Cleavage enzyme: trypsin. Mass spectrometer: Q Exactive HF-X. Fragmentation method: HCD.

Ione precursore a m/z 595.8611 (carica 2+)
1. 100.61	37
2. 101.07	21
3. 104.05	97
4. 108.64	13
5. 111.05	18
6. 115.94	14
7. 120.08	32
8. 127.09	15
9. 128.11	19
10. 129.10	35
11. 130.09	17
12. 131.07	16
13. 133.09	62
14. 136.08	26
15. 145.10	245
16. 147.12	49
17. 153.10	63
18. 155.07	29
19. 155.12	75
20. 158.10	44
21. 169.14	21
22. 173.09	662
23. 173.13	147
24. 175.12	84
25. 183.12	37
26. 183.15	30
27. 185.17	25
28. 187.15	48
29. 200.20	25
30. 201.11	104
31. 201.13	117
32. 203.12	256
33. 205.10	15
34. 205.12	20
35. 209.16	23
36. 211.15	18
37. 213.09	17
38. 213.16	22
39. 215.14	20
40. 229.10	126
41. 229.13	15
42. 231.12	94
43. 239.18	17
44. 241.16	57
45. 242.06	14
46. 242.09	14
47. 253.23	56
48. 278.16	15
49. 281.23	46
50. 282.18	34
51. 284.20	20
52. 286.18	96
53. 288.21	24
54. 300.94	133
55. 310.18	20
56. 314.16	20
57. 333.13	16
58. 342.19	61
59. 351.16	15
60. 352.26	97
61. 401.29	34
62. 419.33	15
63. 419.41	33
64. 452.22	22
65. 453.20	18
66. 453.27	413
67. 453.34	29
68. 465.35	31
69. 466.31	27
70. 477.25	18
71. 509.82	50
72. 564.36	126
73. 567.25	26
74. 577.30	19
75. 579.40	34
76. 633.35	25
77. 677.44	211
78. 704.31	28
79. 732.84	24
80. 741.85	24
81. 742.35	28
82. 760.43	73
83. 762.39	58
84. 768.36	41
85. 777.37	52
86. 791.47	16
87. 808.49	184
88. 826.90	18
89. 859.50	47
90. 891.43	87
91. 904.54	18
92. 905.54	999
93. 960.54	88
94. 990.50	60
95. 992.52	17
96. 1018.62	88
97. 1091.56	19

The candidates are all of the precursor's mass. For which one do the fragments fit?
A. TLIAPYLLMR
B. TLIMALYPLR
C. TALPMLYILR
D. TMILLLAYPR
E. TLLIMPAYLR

C. b and y ions matched to peaks: 2 for A, 3 for B, 12 for C, 2 for D and 4 for E.

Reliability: secure, 99%
Fragment annotation:
104.05 → M immonium
136.08 → Y immonium
145.10 → a2
173.09 → b2
175.12 → y1
183.15 → int(LP-28)
201.11 → int(PM-28)
211.15 → int(LP)
229.10 → int(PM)
282.18 → int(ALP)
286.18 → b3
288.21 → y2
342.19 → int(LPM)
401.29 → y3
453.27 → y7^2+
509.82 → y8^2+
564.36 → y4
677.44 → y5
808.49 → y6
905.54 → y7
1018.62 → y8